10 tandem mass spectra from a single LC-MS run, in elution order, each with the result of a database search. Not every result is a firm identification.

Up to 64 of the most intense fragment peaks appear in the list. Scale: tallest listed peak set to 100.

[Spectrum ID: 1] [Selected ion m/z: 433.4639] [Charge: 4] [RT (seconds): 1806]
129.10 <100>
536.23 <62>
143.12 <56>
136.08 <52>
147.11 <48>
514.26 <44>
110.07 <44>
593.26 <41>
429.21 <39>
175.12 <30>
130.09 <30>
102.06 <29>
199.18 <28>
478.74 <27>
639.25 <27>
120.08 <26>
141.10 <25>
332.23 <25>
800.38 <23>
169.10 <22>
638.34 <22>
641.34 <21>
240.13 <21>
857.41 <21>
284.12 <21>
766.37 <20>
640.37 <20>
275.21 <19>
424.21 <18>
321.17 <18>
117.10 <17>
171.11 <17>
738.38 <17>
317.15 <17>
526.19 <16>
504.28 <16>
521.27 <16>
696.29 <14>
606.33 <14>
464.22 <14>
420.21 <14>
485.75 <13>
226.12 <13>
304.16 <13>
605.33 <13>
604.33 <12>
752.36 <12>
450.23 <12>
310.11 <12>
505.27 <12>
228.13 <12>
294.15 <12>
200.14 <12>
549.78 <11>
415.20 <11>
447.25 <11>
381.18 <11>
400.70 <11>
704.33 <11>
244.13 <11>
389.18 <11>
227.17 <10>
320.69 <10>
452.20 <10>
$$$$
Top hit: DKYEPAAVSEHGDK(cam)K
ID confidence: 45%
Alternative assignments: DKYEPAAVSEHGD(cam)KK 20%; DKYEPAAVSEH(cam)GDKK 10%
Same sequence; the site is what is uncertain.
Fragment assignments for the first candidate:
102.06,immonium E
110.07,immonium H
129.10,y(1)-18
130.09,y(1)-17
136.08,immonium Y
141.10,PA-28 internal
143.12,AV-28 internal
147.11,y(1)
169.10,PA internal
171.11,AV internal
226.12,b(2)-18
240.13,PAA internal
244.13,b(2)
310.11,HGD internal
317.15,b(5)^2+
321.17,y(5)^2+
332.23,y(2)
389.18,b(3)-18
420.21,y(7)-18^2+
429.21,y(7)^2+
447.25,y(3)
478.74,y(8)^2+
504.28,y(4)
514.26,y(9)^2+
536.23,b(4)
549.78,y(10)^2+
641.34,y(5)
704.33,b(6)
752.36,y(6)-18
857.41,y(7)

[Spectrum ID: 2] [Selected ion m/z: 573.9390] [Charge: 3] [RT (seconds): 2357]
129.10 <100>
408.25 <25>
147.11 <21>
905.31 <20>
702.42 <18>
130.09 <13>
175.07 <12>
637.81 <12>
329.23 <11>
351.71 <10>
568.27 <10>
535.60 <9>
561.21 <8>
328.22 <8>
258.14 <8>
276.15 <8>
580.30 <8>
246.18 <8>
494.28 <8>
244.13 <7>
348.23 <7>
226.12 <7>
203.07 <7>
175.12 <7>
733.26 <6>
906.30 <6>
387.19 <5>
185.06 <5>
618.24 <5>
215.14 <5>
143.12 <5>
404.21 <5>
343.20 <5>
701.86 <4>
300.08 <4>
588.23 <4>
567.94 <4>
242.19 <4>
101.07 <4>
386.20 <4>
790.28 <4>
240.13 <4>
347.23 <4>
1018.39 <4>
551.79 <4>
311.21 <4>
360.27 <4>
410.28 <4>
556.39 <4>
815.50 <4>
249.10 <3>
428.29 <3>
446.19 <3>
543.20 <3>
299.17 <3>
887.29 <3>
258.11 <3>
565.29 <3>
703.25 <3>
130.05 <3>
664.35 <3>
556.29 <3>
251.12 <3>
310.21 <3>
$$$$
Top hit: DSDKDGN(deam)GDLKGIQEK
ID confidence: 99%
Chemical formula: C69H114N20O31
Calculated mass: 1718.7959 Da
Mass error: -0.4 ppm
Explained intensity: 77%
Fragment assignments:
101.07,immonium Q
129.10,y(1)-18
130.09,y(1)-17
147.11,y(1)
175.07,a(2)
185.06,b(2)-18
203.07,b(2)
242.19,LK internal
244.13,DK internal
258.11,QE internal
258.14,y(2)-18
276.15,y(2)
299.17,GIQ internal
300.08,b(3)-18
343.20,y(6)-17^2+
351.71,y(6)^2+
386.20,y(3)-18
387.19,y(3)-17
404.21,y(3)
408.25,y(7)^2+
446.19,b(4)
494.28,y(9)^2+
535.60,y(15)^3+
543.20,b(5)-18
551.79,y(10)^2+
561.21,b(5)
567.94,parent-18^3+
568.27,parent-17^3+
580.30,y(11)^2+
618.24,b(6)
637.81,y(12)^2+
701.86,y(13)^2+
702.42,y(6)
733.26,b(7)
790.28,b(8)
815.50,y(7)
887.29,b(9)-18
905.31,b(9)
1018.39,b(10)

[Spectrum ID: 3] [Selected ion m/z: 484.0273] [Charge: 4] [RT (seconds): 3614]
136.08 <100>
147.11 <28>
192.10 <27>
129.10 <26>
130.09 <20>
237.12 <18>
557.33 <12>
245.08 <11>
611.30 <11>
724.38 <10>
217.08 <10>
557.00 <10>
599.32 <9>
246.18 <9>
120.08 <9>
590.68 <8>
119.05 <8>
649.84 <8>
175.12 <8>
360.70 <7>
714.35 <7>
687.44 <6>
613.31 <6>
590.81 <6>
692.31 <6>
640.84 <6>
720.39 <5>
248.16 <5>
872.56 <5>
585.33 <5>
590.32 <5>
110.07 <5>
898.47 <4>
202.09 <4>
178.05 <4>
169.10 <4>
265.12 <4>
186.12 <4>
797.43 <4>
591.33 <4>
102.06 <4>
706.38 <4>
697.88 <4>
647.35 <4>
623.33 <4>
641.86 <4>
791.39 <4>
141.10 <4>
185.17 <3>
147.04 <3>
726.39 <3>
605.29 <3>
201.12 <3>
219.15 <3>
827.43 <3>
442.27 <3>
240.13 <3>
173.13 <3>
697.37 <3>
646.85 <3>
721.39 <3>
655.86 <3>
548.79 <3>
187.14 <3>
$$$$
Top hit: YTGTRPSNLAK(cam)NTILVK
ID confidence: 40%
Fragment assignments:
129.10,y(1)-18
130.09,y(1)-17
136.08,immonium Y
147.11,y(1)
237.12,a(2)
246.18,y(2)
265.12,b(2)
442.27,NTIL internal
557.00,y(15)^3+
557.33,y(15)^3+ isotope
590.68,y(16)^3+
687.44,y(6)
872.56,y(7)

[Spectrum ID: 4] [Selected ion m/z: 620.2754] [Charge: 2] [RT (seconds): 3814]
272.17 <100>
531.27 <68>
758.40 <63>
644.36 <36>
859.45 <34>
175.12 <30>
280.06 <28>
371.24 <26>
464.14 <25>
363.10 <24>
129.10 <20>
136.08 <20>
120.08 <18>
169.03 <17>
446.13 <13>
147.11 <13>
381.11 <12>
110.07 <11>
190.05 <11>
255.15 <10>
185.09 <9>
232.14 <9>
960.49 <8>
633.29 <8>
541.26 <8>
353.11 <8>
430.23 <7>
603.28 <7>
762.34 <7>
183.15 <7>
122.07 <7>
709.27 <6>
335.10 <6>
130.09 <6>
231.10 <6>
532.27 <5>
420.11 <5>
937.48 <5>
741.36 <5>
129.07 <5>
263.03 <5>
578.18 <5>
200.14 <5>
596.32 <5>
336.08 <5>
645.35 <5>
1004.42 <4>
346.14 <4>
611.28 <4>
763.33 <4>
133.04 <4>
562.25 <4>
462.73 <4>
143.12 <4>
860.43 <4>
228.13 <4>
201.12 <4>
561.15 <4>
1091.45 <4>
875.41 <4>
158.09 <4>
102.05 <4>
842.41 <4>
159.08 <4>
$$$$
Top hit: C(triox)QTTNIC(cam)VPR
ID confidence: 85%
Chemical formula: C47H82N16O19S2
Calculated mass: 1238.5384 Da
Mass error: -1.7 ppm
Explained intensity: 63%
Fragment assignments:
133.04,immonium C(cam)
158.09,y(1)-17
175.12,y(1)
200.14,NI-28 internal
228.13,NI internal
255.15,y(2)-17
263.03,b(2)-17
272.17,y(2)
280.06,b(2)
353.11,a(3)
363.10,b(3)-18
371.24,y(3)
381.11,b(3)
430.23,y(7)^2+
464.14,b(4)-18
531.27,y(4)
578.18,b(5)-18
644.36,y(5)
741.36,y(6)-17
758.40,y(6)
859.45,y(7)
960.49,y(8)

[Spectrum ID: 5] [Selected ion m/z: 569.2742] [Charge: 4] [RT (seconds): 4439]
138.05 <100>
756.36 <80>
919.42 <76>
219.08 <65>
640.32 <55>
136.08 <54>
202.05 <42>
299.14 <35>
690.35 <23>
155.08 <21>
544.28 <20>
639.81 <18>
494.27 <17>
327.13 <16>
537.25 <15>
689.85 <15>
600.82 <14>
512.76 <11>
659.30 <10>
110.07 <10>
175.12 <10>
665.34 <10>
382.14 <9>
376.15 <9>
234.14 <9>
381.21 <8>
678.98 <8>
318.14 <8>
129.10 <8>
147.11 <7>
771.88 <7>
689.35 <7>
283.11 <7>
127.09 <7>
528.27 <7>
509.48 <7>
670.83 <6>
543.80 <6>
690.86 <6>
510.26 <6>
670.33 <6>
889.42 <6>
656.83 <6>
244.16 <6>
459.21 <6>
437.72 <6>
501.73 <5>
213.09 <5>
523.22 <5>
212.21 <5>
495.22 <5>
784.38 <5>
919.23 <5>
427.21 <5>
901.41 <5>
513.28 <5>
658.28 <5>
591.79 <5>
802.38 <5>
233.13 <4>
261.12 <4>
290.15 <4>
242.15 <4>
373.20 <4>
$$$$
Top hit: (fo)-SSEHKNAYENVLEEEGRVR
ID confidence: 50%
Alternative assignments: SSEHK(fo)NAYENVLEEEGRVR 10%; S(fo)SEHKNAYENVLEEEGRVR 5%; SS(fo)EHKNAYENVLEEEGRVR 5%
Same sequence; the site is what is uncertain.
Fragment assignments for the first candidate:
110.07,immonium H
136.08,immonium Y
175.12,y(1)
244.16,y(4)^2+
299.14,b(5)^2+
373.20,y(6)^2+
437.72,y(7)^2+
494.27,y(8)^2+
543.80,y(9)^2+
600.82,y(10)^2+
656.83,y(11)-17^2+
665.34,y(11)^2+
756.36,b(13)-18^2+

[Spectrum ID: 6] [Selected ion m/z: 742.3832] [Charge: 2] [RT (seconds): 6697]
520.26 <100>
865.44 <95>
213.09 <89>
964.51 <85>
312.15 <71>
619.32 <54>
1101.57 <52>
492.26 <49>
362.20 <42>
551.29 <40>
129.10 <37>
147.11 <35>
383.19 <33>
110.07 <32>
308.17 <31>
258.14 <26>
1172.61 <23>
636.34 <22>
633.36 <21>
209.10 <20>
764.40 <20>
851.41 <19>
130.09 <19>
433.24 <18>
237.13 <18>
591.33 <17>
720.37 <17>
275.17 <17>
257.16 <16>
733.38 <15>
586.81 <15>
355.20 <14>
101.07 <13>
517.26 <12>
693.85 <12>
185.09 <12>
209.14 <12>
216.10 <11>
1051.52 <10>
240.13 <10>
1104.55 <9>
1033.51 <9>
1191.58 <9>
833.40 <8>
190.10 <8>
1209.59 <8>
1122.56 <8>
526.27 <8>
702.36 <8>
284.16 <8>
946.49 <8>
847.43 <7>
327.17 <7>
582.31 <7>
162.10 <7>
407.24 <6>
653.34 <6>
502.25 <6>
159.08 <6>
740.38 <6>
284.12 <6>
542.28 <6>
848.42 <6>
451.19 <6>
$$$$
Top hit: PDVAHVTMLSASQK
ID confidence: 99%
Chemical formula: C63H106N18O21S
Calculated mass: 1482.7501 Da
Mass error: +1.2 ppm
Explained intensity: 89%
Fragment assignments:
101.07,immonium Q
110.07,immonium H
129.10,y(1)-18
130.09,y(1)-17
147.11,y(1)
159.08,SA internal
185.09,a(2)
209.10,AH internal
209.14,HV-28 internal
213.09,b(2)
216.10,SQ internal
237.13,HV internal
257.16,y(2)-18
258.14,y(2)-17
275.17,y(2)
284.16,a(3)
308.17,VAH internal
312.15,b(3)
355.20,a(4)
362.20,y(3)
383.19,b(4)
407.24,VAHV internal
433.24,y(4)
492.26,a(5)
517.26,b(10)-18^2+
520.26,b(5)
526.27,b(10)^2+
542.28,y(10)-18^2+
551.29,y(10)^2+
586.81,y(11)^2+
591.33,a(6)
619.32,b(6)
633.36,y(6)
636.34,y(12)^2+
693.85,y(13)^2+
702.36,b(7)-18
720.37,b(7)
733.38,parent-18^2+
764.40,y(7)
833.40,b(8)-18
847.43,y(8)-18
848.42,y(8)-17
851.41,b(8)
865.44,y(8)
1033.51,b(10)-18
1051.52,b(10)
1101.57,y(10)
1104.55,b(11)-18
1122.56,b(11)
1172.61,y(11)
1191.58,b(12)-18
1209.59,b(12)

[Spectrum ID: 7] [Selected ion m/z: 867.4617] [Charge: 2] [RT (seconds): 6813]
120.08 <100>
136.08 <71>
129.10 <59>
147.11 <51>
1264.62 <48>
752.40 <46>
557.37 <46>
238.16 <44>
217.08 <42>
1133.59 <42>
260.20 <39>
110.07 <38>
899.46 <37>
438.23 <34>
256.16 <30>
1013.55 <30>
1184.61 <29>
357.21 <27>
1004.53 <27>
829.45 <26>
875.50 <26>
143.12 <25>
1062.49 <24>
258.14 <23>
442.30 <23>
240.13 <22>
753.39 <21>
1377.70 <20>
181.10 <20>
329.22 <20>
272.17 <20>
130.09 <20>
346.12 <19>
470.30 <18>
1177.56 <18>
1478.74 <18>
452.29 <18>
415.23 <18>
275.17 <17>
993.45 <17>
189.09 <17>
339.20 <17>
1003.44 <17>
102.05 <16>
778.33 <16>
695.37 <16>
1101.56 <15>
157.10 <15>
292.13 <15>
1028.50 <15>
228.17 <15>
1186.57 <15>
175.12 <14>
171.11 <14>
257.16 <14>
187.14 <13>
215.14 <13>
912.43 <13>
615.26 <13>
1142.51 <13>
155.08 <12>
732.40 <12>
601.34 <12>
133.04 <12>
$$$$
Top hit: (fo)-KVTLMEEGFNPTVIK
ID confidence: 60%
Alternative assignments: K(fo)VTLMEEGFNPTVIK 25%
Same sequence; the site is what is uncertain.
Fragment assignments for the first candidate:
102.05,immonium E
120.08,immonium F
129.10,a(1)
130.09,y(1)-17
147.11,y(1)
157.10,b(1)
187.14,TL-28 internal
215.14,TL internal
228.17,a(2)
238.16,b(2)-18
256.16,b(2)
260.20,y(2)
329.22,a(3)
339.20,b(3)-18
357.21,b(3)
442.30,y(4)-18
452.29,b(4)-18
470.30,b(4)
557.37,y(5)
601.34,b(5)
875.50,y(8)
1004.53,y(9)
1133.59,y(10)
1177.56,b(10)
1264.62,y(11)
1377.70,y(12)
1478.74,y(13)

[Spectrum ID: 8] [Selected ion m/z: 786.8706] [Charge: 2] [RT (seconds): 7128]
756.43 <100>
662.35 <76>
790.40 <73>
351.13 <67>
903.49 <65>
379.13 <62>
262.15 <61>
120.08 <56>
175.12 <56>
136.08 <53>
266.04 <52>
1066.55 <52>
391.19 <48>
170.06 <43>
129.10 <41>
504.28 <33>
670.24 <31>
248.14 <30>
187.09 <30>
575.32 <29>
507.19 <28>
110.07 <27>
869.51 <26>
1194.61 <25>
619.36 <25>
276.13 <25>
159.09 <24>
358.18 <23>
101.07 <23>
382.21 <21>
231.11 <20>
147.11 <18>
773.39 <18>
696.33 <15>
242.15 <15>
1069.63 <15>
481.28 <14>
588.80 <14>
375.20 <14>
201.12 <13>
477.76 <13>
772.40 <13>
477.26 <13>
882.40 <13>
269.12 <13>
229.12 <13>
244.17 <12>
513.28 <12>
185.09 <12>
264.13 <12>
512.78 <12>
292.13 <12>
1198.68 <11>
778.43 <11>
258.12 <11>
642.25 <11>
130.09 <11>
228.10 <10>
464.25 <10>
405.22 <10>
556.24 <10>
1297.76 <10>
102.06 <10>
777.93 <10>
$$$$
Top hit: C(triox)GGIQYLQSAIESR
ID confidence: 85%
Chemical formula: C64H105N19O25S
Calculated mass: 1571.7250 Da
Mass error: +1.1 ppm
Explained intensity: 53%
Fragment assignments:
101.07,immonium Q
102.06,immonium E
136.08,immonium Y
175.12,y(1)
242.15,IQ internal
262.15,y(2)
264.13,QY-28 internal
266.04,b(3)
292.13,QY internal
351.13,a(4)
379.13,b(4)
391.19,y(3)
405.22,IQY internal
504.28,y(4)
507.19,b(5)
575.32,y(5)
588.80,y(10)-18^2+
662.35,y(6)
670.24,b(6)
772.40,y(7)-18
790.40,y(7)
903.49,y(8)
1066.55,y(9)
1194.61,y(10)

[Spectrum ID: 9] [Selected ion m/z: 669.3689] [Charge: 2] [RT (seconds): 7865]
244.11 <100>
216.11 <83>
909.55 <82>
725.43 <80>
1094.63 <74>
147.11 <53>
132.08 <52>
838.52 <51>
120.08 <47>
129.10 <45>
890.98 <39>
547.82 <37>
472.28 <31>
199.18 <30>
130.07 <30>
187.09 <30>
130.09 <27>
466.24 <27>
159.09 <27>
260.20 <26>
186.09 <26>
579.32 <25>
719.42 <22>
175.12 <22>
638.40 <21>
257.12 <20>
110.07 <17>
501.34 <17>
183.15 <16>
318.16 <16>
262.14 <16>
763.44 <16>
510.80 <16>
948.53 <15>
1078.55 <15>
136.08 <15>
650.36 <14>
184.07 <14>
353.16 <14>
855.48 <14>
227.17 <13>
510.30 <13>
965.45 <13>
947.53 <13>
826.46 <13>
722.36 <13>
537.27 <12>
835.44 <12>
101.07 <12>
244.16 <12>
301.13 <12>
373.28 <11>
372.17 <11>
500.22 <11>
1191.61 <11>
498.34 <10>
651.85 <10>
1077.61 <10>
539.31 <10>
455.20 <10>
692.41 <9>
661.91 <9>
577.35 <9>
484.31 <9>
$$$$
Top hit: GWGQAISHQLLK
ID confidence: 99%
Chemical formula: C61H96N18O16
Calculated mass: 1336.7252 Da
Mass error: -1.4 ppm
Explained intensity: 64%
Fragment assignments:
101.07,immonium Q
110.07,immonium H
129.10,y(1)-18
130.09,y(1)-17
147.11,y(1)
159.09,immonium W
186.09,GQ internal
199.18,LL-28 internal
216.11,a(2)
227.17,LL internal
244.11,b(2)
257.12,GQA internal
260.20,y(2)
301.13,b(3)
353.16,SHQ internal
372.17,WGQ internal
373.28,y(3)
466.24,ISHQ internal
484.31,y(4)-17
500.22,b(5)
501.34,y(4)
510.30,y(9)-18^2+
510.80,y(9)-17^2+
539.31,y(10)-17^2+
547.82,y(10)^2+
638.40,y(5)
725.43,y(6)
838.52,y(7)
909.55,y(8)
965.45,b(9)
1077.61,y(10)-17
1078.55,b(10)
1094.63,y(10)

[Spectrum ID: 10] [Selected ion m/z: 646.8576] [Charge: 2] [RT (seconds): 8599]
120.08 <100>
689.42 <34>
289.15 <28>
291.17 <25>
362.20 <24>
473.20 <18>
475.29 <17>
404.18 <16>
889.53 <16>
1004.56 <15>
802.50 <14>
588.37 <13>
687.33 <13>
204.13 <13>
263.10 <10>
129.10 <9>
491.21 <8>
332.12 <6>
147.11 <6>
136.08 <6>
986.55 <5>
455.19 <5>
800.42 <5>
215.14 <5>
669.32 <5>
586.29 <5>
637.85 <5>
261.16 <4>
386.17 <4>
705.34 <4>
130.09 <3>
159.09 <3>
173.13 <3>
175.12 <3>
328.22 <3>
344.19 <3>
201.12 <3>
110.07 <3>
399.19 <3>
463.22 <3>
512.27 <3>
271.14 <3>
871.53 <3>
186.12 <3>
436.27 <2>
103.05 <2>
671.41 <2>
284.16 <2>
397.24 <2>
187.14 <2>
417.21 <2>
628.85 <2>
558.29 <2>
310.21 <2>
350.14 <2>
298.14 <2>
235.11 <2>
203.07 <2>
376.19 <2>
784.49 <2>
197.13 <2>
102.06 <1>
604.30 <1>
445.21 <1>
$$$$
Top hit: (fo)-LFDSLTLLASGK
ID confidence: 85%
Chemical formula: C59H97N13O19
Calculated mass: 1291.7024 Da
Mass error: -1.3 ppm
Explained intensity: 90%
Fragment assignments:
120.08,immonium F
129.10,y(1)-18
130.09,y(1)-17
147.11,y(1)
173.13,SL-28 internal
186.12,y(2)-18
187.14,LT-28 internal
197.13,LT-18 internal
201.12,SL internal
203.07,DS internal
204.13,y(2)
215.14,LT internal
235.11,FD-28 internal
261.16,a(2)
263.10,FD internal
271.14,b(2)-18
289.15,b(2)
291.17,y(3)
310.21,LTL-18 internal
328.22,LTL internal
332.12,FDS-18 internal
344.19,y(4)-18
350.14,FDS internal
362.20,y(4)
376.19,a(3)
386.17,b(3)-18
404.18,b(3)
436.27,y(9)-18^2+
463.22,a(4)
473.20,b(4)-18
475.29,y(5)
491.21,b(4)
586.29,b(5)-18
588.37,y(6)
604.30,b(5)
637.85,parent-18^2+
671.41,y(7)-18
687.33,b(6)-18
689.42,y(7)
705.34,b(6)
784.49,y(8)-18
800.42,b(7)-18
802.50,y(8)
889.53,y(9)
986.55,y(10)-18
1004.56,y(10)

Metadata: Sample species: Mus musculus. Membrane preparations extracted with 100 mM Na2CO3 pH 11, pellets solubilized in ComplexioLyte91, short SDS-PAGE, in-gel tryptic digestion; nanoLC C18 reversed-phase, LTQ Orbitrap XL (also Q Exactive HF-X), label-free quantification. Sample details: genotype: wild type; material: kidney; extract: integral membrane fraction (carbonate-extracted); time: adult. Digestion protease: trypsin.